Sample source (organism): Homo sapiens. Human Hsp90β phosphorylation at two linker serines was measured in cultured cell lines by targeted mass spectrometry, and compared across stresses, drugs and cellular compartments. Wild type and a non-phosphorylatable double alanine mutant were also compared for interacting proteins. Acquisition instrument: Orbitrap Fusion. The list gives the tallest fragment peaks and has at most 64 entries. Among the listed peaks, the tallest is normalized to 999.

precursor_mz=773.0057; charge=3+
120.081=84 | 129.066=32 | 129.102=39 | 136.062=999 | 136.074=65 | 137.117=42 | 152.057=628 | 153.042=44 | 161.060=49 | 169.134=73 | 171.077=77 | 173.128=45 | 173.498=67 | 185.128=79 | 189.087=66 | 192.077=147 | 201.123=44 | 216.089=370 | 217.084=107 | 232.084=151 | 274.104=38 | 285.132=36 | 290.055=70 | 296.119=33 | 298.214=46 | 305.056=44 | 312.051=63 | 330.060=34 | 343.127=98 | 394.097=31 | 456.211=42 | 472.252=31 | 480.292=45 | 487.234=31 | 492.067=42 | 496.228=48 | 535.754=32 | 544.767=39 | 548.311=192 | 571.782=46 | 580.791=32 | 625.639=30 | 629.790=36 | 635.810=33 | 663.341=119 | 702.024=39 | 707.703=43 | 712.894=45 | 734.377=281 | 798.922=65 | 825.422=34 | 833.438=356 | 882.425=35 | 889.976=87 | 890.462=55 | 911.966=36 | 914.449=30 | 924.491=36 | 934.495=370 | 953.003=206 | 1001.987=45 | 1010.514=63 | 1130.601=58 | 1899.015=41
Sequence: TDGS(+79.97)IS(+79.97)GDR(+10.01)QPVTVADYISR(+10.01), secure
Chemical formula: C77[13C]12H147N19[15N]8O40P2; Calculated monoisotopic mass: 2315.9939 Da; Mass error: +0.6 ppm; Backbone bonds with an ion: 12 of 19; Source protein: RNA-binding protein FXR2 (FXR2, P51116); Organism: Homo sapiens; Precursor neutral mass: 2315.995 Da; Order taken from the database: T1-D2, S4-I5, G7-D8, R9-Q10, P11-V12, Y17-S19
Fragment annotation: immonium Y 136.074, y1 185.128, a2 189.087, b2 217.084, b3 274.104, b4-H3PO4 343.127, b5-H3PO4 456.211, y4 548.311, y5 663.341, y12++ 712.894, y6 734.377, y14++ 798.922, y7 833.438, y15++ 882.425, y16-H3PO4++ 889.976, y8 934.495, y18-H3PO4++ 1001.987, y10 1130.601